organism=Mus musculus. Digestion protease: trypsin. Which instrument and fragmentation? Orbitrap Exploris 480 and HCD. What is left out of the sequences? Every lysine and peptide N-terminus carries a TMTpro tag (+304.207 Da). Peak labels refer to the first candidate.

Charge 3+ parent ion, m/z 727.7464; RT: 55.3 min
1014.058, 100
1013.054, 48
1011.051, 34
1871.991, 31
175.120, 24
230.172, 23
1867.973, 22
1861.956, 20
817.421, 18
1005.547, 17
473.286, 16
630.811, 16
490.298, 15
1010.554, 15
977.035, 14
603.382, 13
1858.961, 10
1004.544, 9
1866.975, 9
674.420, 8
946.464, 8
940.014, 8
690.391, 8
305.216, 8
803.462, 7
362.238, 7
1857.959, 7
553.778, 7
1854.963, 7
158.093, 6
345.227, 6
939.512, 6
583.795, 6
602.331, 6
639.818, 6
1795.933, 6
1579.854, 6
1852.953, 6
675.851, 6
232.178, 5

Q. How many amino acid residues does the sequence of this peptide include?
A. It contains 14 residues.

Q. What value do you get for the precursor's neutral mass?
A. It is 2180.217 Da, since (m/z − 1.00728) × 3 gives that value.

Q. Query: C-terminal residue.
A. It is arginine (R).

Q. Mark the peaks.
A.
ion	m/z
y1 +R	175.120
y3 +GL	345.227
y4 +Q	473.286
y5 +E	602.331
y7 +SQ	817.421
y8 +E	946.464
b1 +G	362.238
b2 +Q	490.298
b3 +L	603.382
b4 +A	674.420
b5 +E	803.462
y1-NH3	158.093
tag ion	305.216

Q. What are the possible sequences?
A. GQLAEKESQEQGLR
Chance of being right: 0.99

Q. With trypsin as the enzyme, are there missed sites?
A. 1, namely after K6.

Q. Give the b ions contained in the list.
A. b1, b2, b3, b4 and b5.